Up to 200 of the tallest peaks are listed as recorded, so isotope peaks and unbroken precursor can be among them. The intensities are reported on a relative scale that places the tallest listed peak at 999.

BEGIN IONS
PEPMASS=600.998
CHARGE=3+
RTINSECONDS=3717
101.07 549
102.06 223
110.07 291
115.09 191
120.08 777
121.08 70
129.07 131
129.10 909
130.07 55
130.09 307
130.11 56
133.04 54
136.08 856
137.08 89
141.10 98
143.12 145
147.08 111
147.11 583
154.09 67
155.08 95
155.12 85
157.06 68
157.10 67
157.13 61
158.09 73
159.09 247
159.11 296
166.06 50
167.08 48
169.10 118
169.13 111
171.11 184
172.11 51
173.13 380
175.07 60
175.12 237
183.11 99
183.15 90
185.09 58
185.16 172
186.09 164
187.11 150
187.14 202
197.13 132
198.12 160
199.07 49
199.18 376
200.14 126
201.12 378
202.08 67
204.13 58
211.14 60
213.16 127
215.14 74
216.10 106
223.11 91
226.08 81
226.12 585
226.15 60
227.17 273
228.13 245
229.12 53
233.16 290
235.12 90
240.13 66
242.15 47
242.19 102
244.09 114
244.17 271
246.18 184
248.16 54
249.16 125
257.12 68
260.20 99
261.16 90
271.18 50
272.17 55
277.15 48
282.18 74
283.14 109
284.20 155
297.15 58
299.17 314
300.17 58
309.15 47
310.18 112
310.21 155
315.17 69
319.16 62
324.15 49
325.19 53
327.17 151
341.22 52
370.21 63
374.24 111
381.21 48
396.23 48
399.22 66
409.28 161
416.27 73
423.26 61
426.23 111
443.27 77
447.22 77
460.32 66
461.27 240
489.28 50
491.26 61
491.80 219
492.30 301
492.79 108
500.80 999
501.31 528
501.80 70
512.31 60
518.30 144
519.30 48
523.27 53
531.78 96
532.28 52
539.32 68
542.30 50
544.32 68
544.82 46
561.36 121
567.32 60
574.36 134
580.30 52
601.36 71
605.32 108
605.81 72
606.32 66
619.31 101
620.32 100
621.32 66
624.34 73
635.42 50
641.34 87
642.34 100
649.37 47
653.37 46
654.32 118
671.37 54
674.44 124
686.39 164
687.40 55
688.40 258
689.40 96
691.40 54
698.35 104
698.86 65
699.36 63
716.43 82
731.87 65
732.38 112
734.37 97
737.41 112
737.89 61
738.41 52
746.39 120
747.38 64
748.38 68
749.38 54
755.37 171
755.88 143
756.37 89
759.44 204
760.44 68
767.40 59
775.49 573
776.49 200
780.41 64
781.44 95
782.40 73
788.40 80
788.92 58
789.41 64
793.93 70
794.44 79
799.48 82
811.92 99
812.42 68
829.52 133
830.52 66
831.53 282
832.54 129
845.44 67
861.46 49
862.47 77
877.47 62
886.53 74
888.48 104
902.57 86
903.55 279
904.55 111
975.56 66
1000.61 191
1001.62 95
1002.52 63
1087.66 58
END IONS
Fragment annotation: 147.11 y1 | 260.20 y2 | 374.24 y3 | 461.27 y4 | 574.36 y5 | 688.40 y6 | 759.44 y7 | 888.48 y8 | 1002.52 y9 | 261.16 b2 | 518.30 b4 | 686.39 b6 | 129.10 y1-H2O | 130.09 y1-NH3 | 242.19 y2-H2O | 671.37 y6-NH3 | 299.17 b5-H2O++ | 605.32 b11-H2O++ | 233.16 a2 | 282.18 int. PAL | 297.15 int. NLS-H2O | 315.17 int. NLS | 426.23 int. KEPA | 102.06 imm E | 120.08 imm F | 121.08 imm F M+1 | 130.11 y1-H2O M+1 | 519.30 b4 M+1 | 605.81 b11-H2O++ M+1 | 687.40 b6 M+1 | 689.40 y6 M+1 | 760.44 y7 M+1
Top candidate: FLKEPALNEANLSNLK (confident)
Mods: none
Chemical formula: C81H133N21O25
Calculated monoisotopic mass: 1799.9781 Da
Matched intensity: 22%
Cleavages seen: 12 of 15
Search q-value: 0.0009
Termini: one end was not made by the enzyme

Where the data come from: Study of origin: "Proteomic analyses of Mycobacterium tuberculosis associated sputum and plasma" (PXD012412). Organisms in this study: Mycobacterium tuberculosis and Homo sapiens. Experimental condition: extract: FASP tryptic digest. Digest: trypsin. Acquisition: HCD on Q Exactive.